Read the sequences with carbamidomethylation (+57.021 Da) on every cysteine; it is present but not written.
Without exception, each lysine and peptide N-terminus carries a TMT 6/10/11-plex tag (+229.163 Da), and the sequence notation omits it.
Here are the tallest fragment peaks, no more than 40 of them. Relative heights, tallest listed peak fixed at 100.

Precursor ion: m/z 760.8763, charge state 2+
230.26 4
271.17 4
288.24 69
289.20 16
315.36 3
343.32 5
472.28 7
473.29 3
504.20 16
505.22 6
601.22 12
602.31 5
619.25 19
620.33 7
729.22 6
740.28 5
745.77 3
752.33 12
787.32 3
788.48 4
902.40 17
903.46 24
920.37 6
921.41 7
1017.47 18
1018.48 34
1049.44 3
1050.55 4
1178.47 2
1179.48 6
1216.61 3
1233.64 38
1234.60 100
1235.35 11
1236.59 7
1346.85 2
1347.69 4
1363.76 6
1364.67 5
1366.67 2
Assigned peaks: y2 = 288.24, b8 = 1233.64, y7-NH3 = 903.46, y5 = 619.25, b6 = 1017.47, b5 = 902.40, y4 = 504.20, b3 or y5-H2O = 601.22, y5 isotope = 620.33, b2 = 472.28, y7 = 920.37, y4 isotope = 505.22, b1 = 343.32, y2-NH3 = 271.17, b4 = 787.32, a1 = 315.36, y8 = 1049.44, y9 = 1178.47
Match: IEEWDDTDLR
Confidence: 99%
Alternative assignments: nothing close
Modified residues: only the fixed ones
Share of listed intensity explained: 51%
Cleavages seen: 7 of 9
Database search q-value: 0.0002
Source protein: Uncharacterized protein (PAPYR_652, A0ABQ8UVQ0)
Location: 7-16
Protein's organism: Paratrimastix pyriformis
Precursor neutral mass: 1519.738 Da
Residues whose order the peaks leave open: T7-D8, L9-R10

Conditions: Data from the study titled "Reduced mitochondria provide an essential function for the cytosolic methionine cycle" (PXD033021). The sample material stems from Paratrimastix pyriformis. Conditions of this sample: material: cells; tmt channels: differential centrifugation subcellular fractions (LOPIT). The digest was prepared with trypsin. The measurements used Orbitrap Fusion as the mass spectrometer and CID for fragmentation. Fragment tolerance: 0.5 m/z.